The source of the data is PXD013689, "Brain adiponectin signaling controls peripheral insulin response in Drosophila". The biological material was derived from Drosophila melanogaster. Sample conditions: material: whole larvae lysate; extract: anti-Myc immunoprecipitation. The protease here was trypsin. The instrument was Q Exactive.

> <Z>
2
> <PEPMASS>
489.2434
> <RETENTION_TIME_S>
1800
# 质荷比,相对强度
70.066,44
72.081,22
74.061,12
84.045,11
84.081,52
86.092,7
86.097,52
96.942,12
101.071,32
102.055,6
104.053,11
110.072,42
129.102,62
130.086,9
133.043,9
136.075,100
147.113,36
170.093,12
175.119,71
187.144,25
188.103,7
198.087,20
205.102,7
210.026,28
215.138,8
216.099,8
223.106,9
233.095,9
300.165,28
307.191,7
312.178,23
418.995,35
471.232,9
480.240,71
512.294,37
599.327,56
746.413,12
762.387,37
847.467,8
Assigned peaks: 84.045 -> imm. Q-NH3, 86.097 -> imm. L/I, 101.071 -> a(1), 110.072 -> imm. H, 136.075 -> imm. Y, 175.119 -> y(1), 188.103 -> a(2), 198.087 -> b(2)-H2O, 216.099 -> b(2), 300.165 -> y(5)^2+, 312.178 -> y(2), 480.240 -> precursor-H2O^2+, 512.294 -> y(4), 599.327 -> y(5), 762.387 -> y(6)
Potential peptides:
1. QSYSSIHR (0.99)
Modified residues: none
Chemical formula: C41H64N14O14
Calculated mass: 976.4726 Da
Mass error: -0.4 ppm
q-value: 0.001
From protein: SAXO downstream of blistered (Sdb, A1Z9M5)
Protein positions: 3834-3841
Species: Drosophila melanogaster
Precursor neutral mass: 976.472 Da
Residues whose order the peaks leave open: Q1-S2, S5-I6